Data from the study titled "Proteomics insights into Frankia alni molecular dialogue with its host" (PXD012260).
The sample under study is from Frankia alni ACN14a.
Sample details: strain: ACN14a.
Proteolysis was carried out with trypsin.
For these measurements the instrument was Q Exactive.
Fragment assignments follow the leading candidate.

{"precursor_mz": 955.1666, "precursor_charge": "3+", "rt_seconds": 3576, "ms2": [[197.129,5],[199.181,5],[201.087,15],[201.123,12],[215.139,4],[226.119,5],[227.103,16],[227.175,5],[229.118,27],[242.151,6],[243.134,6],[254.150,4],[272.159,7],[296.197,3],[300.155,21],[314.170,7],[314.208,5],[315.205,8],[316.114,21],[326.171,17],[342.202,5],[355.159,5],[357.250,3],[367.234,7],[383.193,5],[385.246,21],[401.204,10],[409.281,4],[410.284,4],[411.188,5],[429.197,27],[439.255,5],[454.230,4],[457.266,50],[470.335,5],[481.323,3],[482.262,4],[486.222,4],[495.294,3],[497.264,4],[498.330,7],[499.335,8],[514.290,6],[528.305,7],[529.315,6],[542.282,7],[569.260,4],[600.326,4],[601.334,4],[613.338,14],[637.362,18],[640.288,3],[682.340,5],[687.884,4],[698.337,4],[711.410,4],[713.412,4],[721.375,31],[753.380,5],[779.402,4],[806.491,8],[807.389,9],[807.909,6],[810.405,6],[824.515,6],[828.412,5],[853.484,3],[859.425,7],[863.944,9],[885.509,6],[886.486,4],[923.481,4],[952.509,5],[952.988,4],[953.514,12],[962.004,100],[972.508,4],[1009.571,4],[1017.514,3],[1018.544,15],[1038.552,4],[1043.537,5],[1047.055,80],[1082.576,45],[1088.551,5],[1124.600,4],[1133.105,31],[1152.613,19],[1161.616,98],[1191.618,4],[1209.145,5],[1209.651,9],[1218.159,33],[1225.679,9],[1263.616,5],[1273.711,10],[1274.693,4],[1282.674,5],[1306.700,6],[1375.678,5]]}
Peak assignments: 853.484 [y7]; 1225.679 [y10 +SER]; 613.338 [y10^2]; 721.375 [y12^2 +TD]; 807.389 [y14^2 +GD]; 863.944 [y15^2 +L]; 962.004 [y17^2 +PV]; 1018.544 [y18^2 +L]; 1047.055 [y19^2 +G]; 1082.576 [y20^2 +A]; 1133.105 [y21^2 +T]; 1161.616 [y22^2 +G]; 1218.159 [y23^2 +L]; 1282.674 [y24^2 +E]; 229.118 [b2 +LD]; 300.155 [b3 +A]; 429.197 [b4 +E]; 542.282 [b5 +L]; 828.412 [b9]; 1038.552 [b11 +LP]; 952.988 [y17-18^2]; 1124.600 [y21-17^2]; 1152.613 [y22-18^2]; 1209.145 [y23-18^2]; 1209.651 [y23-17^2]; 411.188 [b4-18]; 682.340 [b7-18]; 753.380 [b8-18]; 810.405 [b9-18]; 923.481 [b10-18]; 201.123 [a2]; 272.159 [a3]; 401.204 [a4]; 514.290 [a5]; 197.129 [int PV]; 201.087 [int AE]; 215.139 [int EL-28]; 242.151 [int AGL]; 243.134 [int EL]; 296.197 [int LVT-18]; 314.170 [int AEL]; 314.208 [int LVT]; 316.114 [int DAE]; 367.234 [int GLPV]; 385.246 [int ALVT]; 482.262 [int PVLGD]
Putative peptide: LDAELGTAGLPVLGDTDSERFFALVTR (very high, 99%)
Chemical formula: C127H203N33O42 | Calculated mass: 2862.4763 Da | Precursor error: +0.6 ppm | Source protein: Glutamine amidotransferase type-2 domain-containing protein (FRAAL6624, Q0RBD9) | Residues: 115-141 | Neutral mass: 2862.478 Da | Residues whose order the peaks leave open: L1-D2, G14-D15, T16-D17, S18-R20, F21-R27